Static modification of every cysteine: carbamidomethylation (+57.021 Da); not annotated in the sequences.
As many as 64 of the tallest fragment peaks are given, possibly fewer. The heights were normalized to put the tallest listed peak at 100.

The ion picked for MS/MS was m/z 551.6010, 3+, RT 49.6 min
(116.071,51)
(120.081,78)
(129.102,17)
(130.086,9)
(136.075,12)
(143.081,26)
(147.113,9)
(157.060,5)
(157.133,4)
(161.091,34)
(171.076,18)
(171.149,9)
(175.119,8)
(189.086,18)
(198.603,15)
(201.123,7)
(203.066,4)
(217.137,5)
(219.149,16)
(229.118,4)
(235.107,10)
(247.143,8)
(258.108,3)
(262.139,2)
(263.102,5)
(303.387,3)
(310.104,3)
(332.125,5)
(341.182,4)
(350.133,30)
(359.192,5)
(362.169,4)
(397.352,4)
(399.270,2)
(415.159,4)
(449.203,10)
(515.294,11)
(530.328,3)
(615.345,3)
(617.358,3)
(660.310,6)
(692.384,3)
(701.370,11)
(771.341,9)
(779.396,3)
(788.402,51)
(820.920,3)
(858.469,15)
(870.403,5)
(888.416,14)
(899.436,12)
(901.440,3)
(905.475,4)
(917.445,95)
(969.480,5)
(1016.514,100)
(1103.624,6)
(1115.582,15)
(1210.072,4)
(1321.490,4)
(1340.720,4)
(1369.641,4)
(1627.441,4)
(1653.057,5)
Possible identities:
1. STSDFVVESWRPDK (99%)
Theoretical neutral mass: 1651.7842 Da; Precursor mass error: -1.8 ppm; Explained intensity: 70%; Source protein: Titin (A0A5K4F423); Neutral mass: 1651.781 Da
Matched peaks:
(116.071,51) <unassigned>
(120.081,78) <imm(F)>
(129.102,17) <y1-H2O>
(130.086,9) <y1-NH3>
(136.075,12) <unassigned>
(143.081,26) <unassigned>
(147.113,9) <y1>
(157.060,5) <unassigned>
(157.133,4) <unassigned>
(161.091,34) <a2>
(171.076,18) <b2-H2O>
(171.149,9) <unassigned>
(175.119,8) <unassigned>
(189.086,18) <b2>
(198.603,15) <unassigned>
(201.123,7) <internal VE-CO>
(203.066,4) <internal SD>
(217.137,5) <unassigned>
(219.149,16) <internal FV-CO>
(229.118,4) <internal VE>
(235.107,10) <internal DF-CO>
(247.143,8) <internal FV>
(258.108,3) <b3-H2O>
(262.139,2) <y2>
(263.102,5) <internal DF>
(303.387,3) <unassigned>
(310.104,3) <unassigned>
(332.125,5) <internal SDF-H2O>
(341.182,4) <y3-H2O>
(350.133,30) <internal SDF>
(359.192,5) <y3>
(362.169,4) <internal DFV>
(397.352,4) <unassigned>
(399.270,2) <unassigned>
(415.159,4) <unassigned>
(449.203,10) <internal SDFV>
(515.294,11) <y4>
(530.328,3) <unassigned>
(615.345,3) <unassigned>
(617.358,3) <unassigned>
(660.310,6) <unassigned>
(692.384,3) <unassigned>
(701.370,11) <y5>
(771.341,9) <unassigned>
(779.396,3) <unassigned>
(788.402,51) <y6>
(820.920,3) <unassigned>
(858.469,15) <unassigned>
(870.403,5) <unassigned>
(888.416,14) <unassigned>
(899.436,12) <y7-H2O>
(901.440,3) <unassigned>
(905.475,4) <unassigned>
(917.445,95) <y7>
(969.480,5) <unassigned>
(1016.514,100) <y8>
(1103.624,6) <unassigned>
(1115.582,15) <y9>
(1210.072,4) <unassigned>
(1321.490,4) <unassigned>
(1340.720,4) <unassigned>
(1369.641,4) <unassigned>
(1627.441,4) <unassigned>
(1653.057,5) <unassigned>

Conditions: The biological material was derived from Schistosoma mansoni. The sample: material: esophageal fragment of adult worm; time: adult, 45 days after mouse infection. The digesting enzyme was trypsin. For these measurements the instrument was Q Exactive HF.